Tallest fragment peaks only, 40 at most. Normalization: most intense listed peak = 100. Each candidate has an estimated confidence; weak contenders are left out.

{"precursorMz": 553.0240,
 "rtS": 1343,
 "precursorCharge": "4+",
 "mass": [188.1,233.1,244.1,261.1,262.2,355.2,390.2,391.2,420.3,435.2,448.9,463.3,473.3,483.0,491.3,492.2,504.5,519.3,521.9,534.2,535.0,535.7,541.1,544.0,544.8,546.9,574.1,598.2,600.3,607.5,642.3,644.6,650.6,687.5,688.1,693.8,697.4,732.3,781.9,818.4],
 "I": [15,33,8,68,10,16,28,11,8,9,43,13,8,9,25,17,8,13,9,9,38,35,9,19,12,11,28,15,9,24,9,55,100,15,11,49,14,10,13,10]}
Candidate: MEETGVAVRPGADAQVHAQDK (high)
Mods: none
Chemical formula: C91H149N29O33S
Calculated monoisotopic mass: 2208.0593 Da
Precursor mass error: +3.4 ppm
Share of listed intensity explained: 46%
Backbone bonds with an ion: 8 of 20
Protein match: N5-carboxyaminoimidazole ribonucleotide synthase (purK, A0A9X5LV30)
Position in protein: 85-105
Assigned peaks:
y2	262.2
y3	390.2
y6	697.4
y8++	448.9
y15++	781.9
y15+++	521.9
y19+++	650.6
b2	261.1
b4	491.3
b12++	600.3
b4-H2O	473.3
a2	233.1
y2-H2O or b2-NH3	244.1
y18+++ or b18+++	607.5

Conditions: Sample origin: Cutibacterium granulosum DSM 20700. The proteins had been digested by trypsin. Fragmentation: CID; instrument: Orbitrap Fusion Lumos. Fragment m/z values are accurate only to about 0.5.